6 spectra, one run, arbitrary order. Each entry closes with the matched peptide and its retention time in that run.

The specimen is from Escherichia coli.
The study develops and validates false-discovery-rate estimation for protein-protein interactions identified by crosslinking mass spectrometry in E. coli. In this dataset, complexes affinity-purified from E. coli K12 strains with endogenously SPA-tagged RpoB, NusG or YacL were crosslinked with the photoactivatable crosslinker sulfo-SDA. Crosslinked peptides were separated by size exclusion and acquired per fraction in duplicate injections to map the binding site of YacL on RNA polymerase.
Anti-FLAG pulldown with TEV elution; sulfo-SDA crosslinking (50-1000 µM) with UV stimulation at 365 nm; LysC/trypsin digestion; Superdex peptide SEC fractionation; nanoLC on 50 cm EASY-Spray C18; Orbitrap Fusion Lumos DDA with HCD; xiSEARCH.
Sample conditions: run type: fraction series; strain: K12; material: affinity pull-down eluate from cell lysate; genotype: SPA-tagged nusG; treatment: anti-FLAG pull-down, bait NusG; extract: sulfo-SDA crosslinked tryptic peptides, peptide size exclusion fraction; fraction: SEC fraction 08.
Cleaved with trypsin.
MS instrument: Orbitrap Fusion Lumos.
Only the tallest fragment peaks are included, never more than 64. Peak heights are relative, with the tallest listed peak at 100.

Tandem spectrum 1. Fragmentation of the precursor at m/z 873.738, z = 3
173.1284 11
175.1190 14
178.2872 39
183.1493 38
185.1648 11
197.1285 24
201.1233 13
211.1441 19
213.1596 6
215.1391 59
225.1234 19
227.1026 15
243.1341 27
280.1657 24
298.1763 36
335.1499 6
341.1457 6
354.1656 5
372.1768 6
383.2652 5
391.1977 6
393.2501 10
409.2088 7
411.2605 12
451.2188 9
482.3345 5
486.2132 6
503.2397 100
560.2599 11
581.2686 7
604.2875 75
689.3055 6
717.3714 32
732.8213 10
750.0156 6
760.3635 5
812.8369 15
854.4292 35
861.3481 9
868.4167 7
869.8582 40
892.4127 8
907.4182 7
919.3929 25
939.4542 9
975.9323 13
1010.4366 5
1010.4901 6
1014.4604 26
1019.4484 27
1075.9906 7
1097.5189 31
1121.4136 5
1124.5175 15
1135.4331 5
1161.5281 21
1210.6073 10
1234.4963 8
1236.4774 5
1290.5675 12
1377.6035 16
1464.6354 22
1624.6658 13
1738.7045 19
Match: ELEPLSLVNC(cam)SSEFC(cam)HITPAC(cam)R (very strong, 99%)
Annotation: 173.13 = internal LS-CO | 175.12 = y1 | 183.15 = internal PL-CO | 185.16 = internal LV-CO | 201.12 = internal LS | 211.14 = internal PL | 213.16 = internal LV | 215.14 = a2 | 225.12 = b2-H2O | 227.10 = internal EP | 243.13 = b2 | 280.17 = internal PLS-H2O | 298.18 = internal PLS | 335.15 = y2 | 354.17 = b3-H2O | 372.18 = b3 | 411.26 = internal PLSL | 451.22 = b4-H2O | 486.21 = y4-NH3 | 503.24 = y4 | 581.27 = y9^2+ | 604.29 = y5 | 689.31 = y11^2+ | 717.37 = y6 | 732.82 = y12^2+ | 750.02 = y19^3+ | 812.84 = y13^2+ | 854.43 = y7 | 861.35 = y14-NH3^2+ | 869.86 = y14^2+ | 919.39 = y15^2+ | 975.93 = y16^2+ | 1010.44 = y17-H2O^2+ | 1014.46 = y8 | 1019.45 = y17^2+ | 1075.99 = y18^2+ | 1124.52 = y19^2+ | 1161.53 = y9 | 1290.57 = y10 | 1377.60 = y11 | 1464.64 = y12 | 1624.67 = y13 | 1738.70 = y14
Retention time: 54.8 min

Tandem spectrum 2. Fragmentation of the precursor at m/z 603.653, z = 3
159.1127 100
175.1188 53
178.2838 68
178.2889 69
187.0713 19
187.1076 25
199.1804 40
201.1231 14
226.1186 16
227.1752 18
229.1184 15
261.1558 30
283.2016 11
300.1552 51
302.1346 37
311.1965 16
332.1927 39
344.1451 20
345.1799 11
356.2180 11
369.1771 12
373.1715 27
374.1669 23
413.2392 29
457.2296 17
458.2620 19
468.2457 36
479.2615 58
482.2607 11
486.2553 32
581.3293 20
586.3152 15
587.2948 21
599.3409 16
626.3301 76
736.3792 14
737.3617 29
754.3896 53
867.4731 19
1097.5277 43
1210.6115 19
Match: SVDALLIDDIQFFANK (very strong, 99%)
Annotation: 159.11 = a2 | 187.07 = internal DA | 187.11 = b2 | 199.18 = internal LL-CO | 201.12 = internal ID-CO | 227.18 = internal LL | 229.12 = internal ID | 261.16 = y2 | 300.16 = internal DAL | 302.13 = b3 | 332.19 = y3 | 344.15 = internal IDD | 345.18 = a4 | 373.17 = b4 | 413.24 = internal DALL | 457.23 = internal LIDD | 458.26 = a5 | 468.25 = b5-H2O | 479.26 = y4 | 486.26 = b5 | 581.33 = b6-H2O | 599.34 = b6 | 626.33 = y5 | 737.36 = y6-NH3 | 754.39 = y6 | 867.47 = y7 | 1097.53 = y9 | 1210.61 = y10
Retention time: 82.6 min

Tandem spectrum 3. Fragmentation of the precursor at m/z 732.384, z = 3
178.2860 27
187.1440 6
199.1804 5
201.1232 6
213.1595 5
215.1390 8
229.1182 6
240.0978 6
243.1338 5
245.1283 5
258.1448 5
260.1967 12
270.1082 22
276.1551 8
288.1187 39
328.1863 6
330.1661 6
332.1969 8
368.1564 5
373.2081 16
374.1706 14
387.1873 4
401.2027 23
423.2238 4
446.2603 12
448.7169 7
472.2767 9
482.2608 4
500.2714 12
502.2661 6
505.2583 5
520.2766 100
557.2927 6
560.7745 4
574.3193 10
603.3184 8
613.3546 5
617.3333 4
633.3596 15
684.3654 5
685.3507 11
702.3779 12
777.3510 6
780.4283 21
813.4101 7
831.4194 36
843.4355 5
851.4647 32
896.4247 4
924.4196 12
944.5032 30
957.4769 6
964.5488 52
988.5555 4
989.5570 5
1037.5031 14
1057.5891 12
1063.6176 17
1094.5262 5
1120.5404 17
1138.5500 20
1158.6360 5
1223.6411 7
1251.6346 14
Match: YNDLRDFLTLLEQQGELK (very strong, 99%)
Annotation: 260.20 = y2 | 446.26 = y4 | 557.29 = y5-NH3 | 560.77 = b9-H2O^2+ | 574.32 = y5 | 684.37 = y6-H2O | 685.35 = y6-NH3 | 702.38 = y6 | 777.35 = b6 | 813.41 = y7-H2O | 831.42 = y7 | 896.42 = a7 | 924.42 = b7 | 944.50 = y8 | 1037.50 = b8 | 1057.59 = y9 | 1120.54 = b9-H2O | 1138.55 = b9 | 1158.64 = y10 | 1223.64 = a10 | 1251.63 = b10
Retention time: 79.3 min

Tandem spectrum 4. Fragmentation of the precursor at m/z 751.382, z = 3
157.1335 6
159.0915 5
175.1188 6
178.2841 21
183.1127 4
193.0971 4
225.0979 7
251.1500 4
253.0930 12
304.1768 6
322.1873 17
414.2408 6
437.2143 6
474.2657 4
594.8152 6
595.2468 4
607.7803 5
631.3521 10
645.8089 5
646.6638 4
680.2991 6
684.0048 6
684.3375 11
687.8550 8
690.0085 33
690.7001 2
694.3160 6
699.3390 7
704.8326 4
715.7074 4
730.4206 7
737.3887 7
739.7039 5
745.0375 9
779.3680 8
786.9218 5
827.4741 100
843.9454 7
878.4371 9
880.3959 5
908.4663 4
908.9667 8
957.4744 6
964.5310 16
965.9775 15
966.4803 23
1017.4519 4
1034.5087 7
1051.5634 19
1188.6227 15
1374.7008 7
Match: ALHDENVVWHSHPVTVQQR (very strong, 99%)
Annotation: 157.13 = a2 | 159.09 = immonium W | 175.12 = y1 | 225.10 = internal HS | 251.15 = internal LH | 253.09 = internal HD | 304.18 = b3-H2O | 322.19 = b3 | 414.24 = y7^2+ | 437.21 = b4 | 594.82 = y10^2+ | 631.35 = y5 | 680.30 = b6 | 687.86 = y11^2+ | 690.01 = y17^3+ | 730.42 = y6 | 737.39 = y12^2+ | 779.37 = b7 | 786.92 = y13^2+ | 827.47 = y7 | 843.95 = y14^2+ | 878.44 = b8 | 908.47 = y15^2+ | 908.97 = y15^2+ iso1 | 957.47 = y16-NH3^2+ | 964.53 = y8 | 965.98 = y16^2+ | 966.48 = b17-H2O^2+ | 1034.51 = y17^2+ | 1051.56 = y9 | 1188.62 = y10 | 1374.70 = y11
Retention time: 22.1 min

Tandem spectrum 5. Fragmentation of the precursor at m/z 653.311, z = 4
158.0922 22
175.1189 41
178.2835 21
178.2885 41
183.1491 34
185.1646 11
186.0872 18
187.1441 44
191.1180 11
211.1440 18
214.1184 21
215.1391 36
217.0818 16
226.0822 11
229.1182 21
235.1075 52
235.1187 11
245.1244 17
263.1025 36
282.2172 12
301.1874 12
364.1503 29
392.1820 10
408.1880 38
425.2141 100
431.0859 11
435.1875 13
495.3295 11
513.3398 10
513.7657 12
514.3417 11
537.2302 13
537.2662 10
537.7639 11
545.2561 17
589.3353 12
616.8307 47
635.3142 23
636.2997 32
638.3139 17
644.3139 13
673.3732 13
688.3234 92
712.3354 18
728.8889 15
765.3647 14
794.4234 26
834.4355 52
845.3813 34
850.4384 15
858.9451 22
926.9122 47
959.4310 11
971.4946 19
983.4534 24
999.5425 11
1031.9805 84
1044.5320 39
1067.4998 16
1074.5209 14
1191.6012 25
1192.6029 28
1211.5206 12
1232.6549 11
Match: ITDFAPLYC(cam)DEEGKHPVTQFDK (very strong, 99%)
Annotation: 187.14 = a2 | 215.14 = b2 | 364.15 = internal TDF | 392.18 = y3-NH3 | 435.19 = internal TDFA | 537.27 = y4 | 638.31 = y5 | 688.32 = y17^3+ | 765.36 = y13^2+ | 834.44 = y7 | 845.38 = y14^2+ | 926.91 = y15^2+ | 971.49 = y8 | 983.45 = y16^2+ | 1031.98 = y17^2+ | 1067.50 = y18^2+
Retention time: 36.0 min

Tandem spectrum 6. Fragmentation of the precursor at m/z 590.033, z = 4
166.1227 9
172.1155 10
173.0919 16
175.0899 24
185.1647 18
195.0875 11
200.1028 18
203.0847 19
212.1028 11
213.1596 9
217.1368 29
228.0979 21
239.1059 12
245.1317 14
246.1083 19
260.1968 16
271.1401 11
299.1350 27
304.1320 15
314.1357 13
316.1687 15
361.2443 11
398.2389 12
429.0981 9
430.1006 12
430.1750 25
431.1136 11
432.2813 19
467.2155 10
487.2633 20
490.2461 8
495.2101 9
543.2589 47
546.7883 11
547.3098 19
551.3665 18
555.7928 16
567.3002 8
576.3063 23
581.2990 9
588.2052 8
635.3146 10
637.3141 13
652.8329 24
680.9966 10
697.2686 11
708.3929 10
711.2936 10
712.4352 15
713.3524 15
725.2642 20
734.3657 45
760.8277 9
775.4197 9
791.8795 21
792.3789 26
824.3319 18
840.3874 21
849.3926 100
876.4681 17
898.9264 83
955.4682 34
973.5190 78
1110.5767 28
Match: SGTAMLVDDYGHHPTEVDATIK (very strong, 99%)
Annotation: 173.09 = internal TA | 175.09 = internal AM-CO | 185.16 = internal LV-CO | 195.09 = internal GH | 203.08 = internal AM | 213.16 = internal LV | 217.14 = internal ML-CO | 228.10 = b3-H2O | 245.13 = internal ML | 246.11 = b3 | 260.20 = y2 | 299.14 = b4-H2O | 304.13 = internal TAM | 316.17 = internal AML | 361.24 = y3 | 430.18 = b5-H2O | 432.28 = y4 | 487.26 = y9^2+ | 495.21 = internal YGHH | 543.26 = b6-H2O | 546.79 = y10-H2O^2+ | 547.31 = y5 | 555.79 = y10^2+ | 637.31 = y17^3+ | 652.83 = y12^2+ | 681.00 = y18^3+ | 734.37 = y13^2+ | 775.42 = y7 | 791.88 = y14^2+ | 792.38 = y14^2+ iso1 | 840.39 = y15-H2O^2+ | 849.39 = y15^2+ | 876.47 = y8 | 898.93 = y16^2+ | 955.47 = y17^2+ | 973.52 = y9 | 1110.58 = y10
Retention time: 29.3 min